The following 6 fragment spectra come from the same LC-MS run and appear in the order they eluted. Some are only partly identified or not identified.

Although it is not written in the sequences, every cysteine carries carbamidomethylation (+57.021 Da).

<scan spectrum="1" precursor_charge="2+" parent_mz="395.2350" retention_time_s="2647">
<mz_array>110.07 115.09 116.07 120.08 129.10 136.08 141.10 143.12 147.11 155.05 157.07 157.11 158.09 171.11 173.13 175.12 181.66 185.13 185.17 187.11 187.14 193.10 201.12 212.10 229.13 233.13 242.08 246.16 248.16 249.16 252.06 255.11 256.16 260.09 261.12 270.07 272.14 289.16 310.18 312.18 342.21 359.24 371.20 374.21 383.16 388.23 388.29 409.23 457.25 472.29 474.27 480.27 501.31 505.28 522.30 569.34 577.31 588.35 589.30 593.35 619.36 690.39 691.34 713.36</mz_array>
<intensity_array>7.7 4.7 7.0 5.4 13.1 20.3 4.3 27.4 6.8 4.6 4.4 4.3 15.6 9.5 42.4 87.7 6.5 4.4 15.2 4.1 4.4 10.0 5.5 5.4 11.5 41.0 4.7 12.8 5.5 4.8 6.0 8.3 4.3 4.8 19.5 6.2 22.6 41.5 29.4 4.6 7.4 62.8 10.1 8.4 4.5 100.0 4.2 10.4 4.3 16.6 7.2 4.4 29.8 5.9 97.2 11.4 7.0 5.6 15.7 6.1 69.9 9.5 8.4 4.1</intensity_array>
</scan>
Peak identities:
* 175.12 = y1+ +R
* 246.16 = y2+ +A
* 359.24 = y3+ +L
* 522.30 = y4+ +Y
* 619.36 = y5+ +P
* 310.18 = y5++
* 690.39 = y6+ +A
* 171.11 = b2+ +VA
* 157.11 = y1-H2O+
* 158.09 = y1-NH3+
* 229.13 = y2-NH3+
* 342.21 = y3-NH3+
* 505.28 = y4-NH3+
* 143.12 = a2+
* 185.13 = int. LA
* 233.13 = int. PY-CO
* 261.12 = int. PY
* 374.21 = int. PYL
* 136.08 = Imm-Y
Putative peptide: VAPYLAR
Estimated probability: 0.99
Modifications: none; Order not shown by the fragments: none

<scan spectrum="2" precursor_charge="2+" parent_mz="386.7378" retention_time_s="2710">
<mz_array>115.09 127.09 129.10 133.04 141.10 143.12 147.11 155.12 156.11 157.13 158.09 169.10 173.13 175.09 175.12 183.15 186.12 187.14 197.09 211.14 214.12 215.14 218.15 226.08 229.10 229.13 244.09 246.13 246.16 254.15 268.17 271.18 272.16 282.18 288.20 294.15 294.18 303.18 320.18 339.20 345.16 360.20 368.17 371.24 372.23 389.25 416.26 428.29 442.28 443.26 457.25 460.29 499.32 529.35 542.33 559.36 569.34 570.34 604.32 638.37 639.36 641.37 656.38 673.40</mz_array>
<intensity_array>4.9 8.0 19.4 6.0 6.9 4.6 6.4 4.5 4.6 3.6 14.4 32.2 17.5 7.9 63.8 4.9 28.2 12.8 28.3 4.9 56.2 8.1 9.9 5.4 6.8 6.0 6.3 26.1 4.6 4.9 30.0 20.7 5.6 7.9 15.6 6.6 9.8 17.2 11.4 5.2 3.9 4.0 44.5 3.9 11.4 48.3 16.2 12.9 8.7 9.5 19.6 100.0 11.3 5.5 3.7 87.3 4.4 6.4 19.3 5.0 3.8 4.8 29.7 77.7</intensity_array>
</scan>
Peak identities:
* 175.12 = y1+ +R
* 288.20 = y2+ +L
* 389.25 = y3+ +T
* 460.29 = y4+ +A
* 559.36 = y5+ +V
* 673.40 = y6+ +N
* 214.12 = b2+ +VN
* 158.09 = y1-NH3+
* 271.18 = y2-NH3+
* 371.24 = y3-H2O+
* 372.23 = y3-NH3+
* 442.28 = y4-H2O+
* 443.26 = y4-NH3+
* 542.33 = y5-NH3+
* 656.38 = y6-NH3+
* 197.09 = b2-NH3+
* 186.12 = a2+
* 187.14 = int. TL-CO
* 215.14 = int. TL
* 254.15 = int. VAT-H2O
* 272.16 = int. VAT
Putative peptide: VNVATLR
Estimated probability: 0.99
Modifications: none; Order not shown by the fragments: none

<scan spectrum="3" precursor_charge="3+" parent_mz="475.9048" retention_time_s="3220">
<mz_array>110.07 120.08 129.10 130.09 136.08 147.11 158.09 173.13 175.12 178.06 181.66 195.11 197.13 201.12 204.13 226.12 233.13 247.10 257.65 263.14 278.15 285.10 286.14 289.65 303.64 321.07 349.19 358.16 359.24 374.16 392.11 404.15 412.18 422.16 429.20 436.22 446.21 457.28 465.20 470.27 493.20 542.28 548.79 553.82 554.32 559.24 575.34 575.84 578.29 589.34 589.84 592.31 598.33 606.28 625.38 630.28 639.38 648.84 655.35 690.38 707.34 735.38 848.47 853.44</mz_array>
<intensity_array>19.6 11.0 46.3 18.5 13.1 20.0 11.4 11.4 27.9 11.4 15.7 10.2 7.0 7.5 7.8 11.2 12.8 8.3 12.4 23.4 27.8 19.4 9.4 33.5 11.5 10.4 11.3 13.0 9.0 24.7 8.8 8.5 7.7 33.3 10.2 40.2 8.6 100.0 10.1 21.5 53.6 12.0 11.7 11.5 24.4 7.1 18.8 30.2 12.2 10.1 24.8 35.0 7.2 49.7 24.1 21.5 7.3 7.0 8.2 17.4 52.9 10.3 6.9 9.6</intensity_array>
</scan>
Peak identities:
* 147.11 = y1+ +K
* 278.15 = y2+ +M
* 349.19 = y3+ +A
* 436.22 = y4+ +S
* 592.31 = y6+ +GV
* 707.34 = y7+ +D
* 285.10 = b2+ +M[Oxidation]H
* 422.16 = b3+ +H
* 493.20 = b4+ +A
* 247.10 = b4++
* 606.28 = b5+ +L
* 303.64 = b5++
* 446.21 = b8++ +IDG
* 129.10 = y1-H2O+
* 130.09 = y1-NH3+
* 358.16 = b3-CH4SO+
* 404.15 = b3-H2O+
* 429.20 = b4-CH4SO+
* 542.28 = b5-CH4SO+
* 465.20 = a4+
* 578.29 = a5+
* 110.07 = Imm-H
Putative peptide: M[Oxidation]HHALIDGVSAMK
Estimated probability: 0.99
Modifications: oxidation on M1; Order not shown by the fragments: M1-H2

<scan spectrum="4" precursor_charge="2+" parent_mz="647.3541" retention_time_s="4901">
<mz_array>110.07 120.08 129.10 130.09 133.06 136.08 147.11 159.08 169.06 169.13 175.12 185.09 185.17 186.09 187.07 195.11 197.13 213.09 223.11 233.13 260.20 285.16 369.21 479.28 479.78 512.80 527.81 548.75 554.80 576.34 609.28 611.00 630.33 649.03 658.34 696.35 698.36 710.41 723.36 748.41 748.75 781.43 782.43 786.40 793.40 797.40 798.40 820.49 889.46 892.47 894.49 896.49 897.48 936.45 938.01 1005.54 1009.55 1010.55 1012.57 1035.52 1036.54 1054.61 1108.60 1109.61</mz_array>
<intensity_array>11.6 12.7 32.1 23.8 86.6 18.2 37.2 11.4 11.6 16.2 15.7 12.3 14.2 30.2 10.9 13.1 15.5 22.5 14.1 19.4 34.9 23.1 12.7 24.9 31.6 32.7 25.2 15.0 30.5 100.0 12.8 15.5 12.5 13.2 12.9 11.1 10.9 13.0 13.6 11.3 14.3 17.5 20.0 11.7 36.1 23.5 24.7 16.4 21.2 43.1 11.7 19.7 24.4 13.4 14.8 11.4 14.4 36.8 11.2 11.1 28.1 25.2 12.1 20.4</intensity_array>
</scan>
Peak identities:
* 175.12 = y1+ +R
* 797.40 = y6+
* 1009.55 = y8+ +LV
* 1108.60 = y9+ +V
* 554.80 = y9++
* 186.09 = b2+ +GQ
* 285.16 = b3+ +V
* 169.06 = b2-NH3+
* 136.08 = Imm-Y
Putative peptide: GQVLVCSYVLR
Estimated probability: 0.90
Modifications: only the fixed ones; Order not shown by the fragments: G1-Q2, L4-V5, C6-L10

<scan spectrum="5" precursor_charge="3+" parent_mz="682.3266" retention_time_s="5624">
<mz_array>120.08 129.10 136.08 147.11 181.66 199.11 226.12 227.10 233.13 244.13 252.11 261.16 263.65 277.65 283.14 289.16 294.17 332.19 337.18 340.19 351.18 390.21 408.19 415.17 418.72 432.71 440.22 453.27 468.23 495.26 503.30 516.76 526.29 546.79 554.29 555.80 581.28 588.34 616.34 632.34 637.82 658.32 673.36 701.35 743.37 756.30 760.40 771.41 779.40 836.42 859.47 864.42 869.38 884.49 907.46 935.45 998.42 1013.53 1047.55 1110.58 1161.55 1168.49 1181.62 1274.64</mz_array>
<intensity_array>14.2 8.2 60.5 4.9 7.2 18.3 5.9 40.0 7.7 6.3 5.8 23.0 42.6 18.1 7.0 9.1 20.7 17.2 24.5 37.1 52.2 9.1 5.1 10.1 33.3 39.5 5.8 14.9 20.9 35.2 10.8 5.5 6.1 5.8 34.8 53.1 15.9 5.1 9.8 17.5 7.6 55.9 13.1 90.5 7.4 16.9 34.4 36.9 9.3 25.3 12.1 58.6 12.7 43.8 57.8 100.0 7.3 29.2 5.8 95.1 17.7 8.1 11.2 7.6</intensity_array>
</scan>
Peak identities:
* 289.16 = y3+ +GGR
* 390.21 = y4+ +T
* 503.30 = y5+ +I
* 632.34 = y6+ +E
* 760.40 = y7+ +Q
* 859.47 = y8+ +V
* 1047.55 = y10+ +ST
* 252.11 = b2+ +NH
* 415.17 = b3+ +Y
* 756.30 = b6+ +PED
* 869.38 = b7+ +I
* 998.42 = b8+ +E
* 743.37 = y7-NH3+
* 1168.49 = b10-H2O+
* 136.08 = Imm-Y
Putative peptide: NHYPEDIESTVQEITGGR
Estimated probability: 0.90
Modifications: none; Order not shown by the fragments: N1-H2, P4-D6, S9-T10, G16-R18
Probable second peptide in the scan: RHPYFYAPELLYYANK/3 at m/z 682.35, with y1+ 147.11, y2+ 261.16, b2+ 294.17, y3+ 332.19, y4+ 495.26, b4+ 554.29, y5+ 658.32, b5+ 701.35, y6+ 771.41, b6+ 864.42, y7+ 884.49, b7+ 935.45, y8+ 1013.53, y9+ 1110.58, b9+ 1161.55, y10+ 1181.62, b10+ 1274.64

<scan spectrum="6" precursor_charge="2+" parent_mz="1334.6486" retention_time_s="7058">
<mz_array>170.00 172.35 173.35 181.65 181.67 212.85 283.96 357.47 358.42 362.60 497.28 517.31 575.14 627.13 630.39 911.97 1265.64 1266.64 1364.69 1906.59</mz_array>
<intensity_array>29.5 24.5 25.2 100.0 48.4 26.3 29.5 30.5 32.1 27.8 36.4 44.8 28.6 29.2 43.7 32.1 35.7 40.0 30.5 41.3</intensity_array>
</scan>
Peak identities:
* 517.31 = y5+
* 630.39 = y6+ +I
* 1265.64 = y11+
* 1364.69 = y12+ +V
* 1266.64 = y11+ isotope
Putative peptide: DVLAAGDFWGGAGSVACQEFITALGR
Estimated probability: 0.60

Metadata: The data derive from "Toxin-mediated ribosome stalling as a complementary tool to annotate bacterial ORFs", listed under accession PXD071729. Sample: Mycobacterium tuberculosis H37Rv. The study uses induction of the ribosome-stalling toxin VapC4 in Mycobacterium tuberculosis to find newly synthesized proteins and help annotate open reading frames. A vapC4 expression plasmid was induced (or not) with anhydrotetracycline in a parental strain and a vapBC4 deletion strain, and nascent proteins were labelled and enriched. Digest: trypsin. Spectra from Orbitrap Eclipse.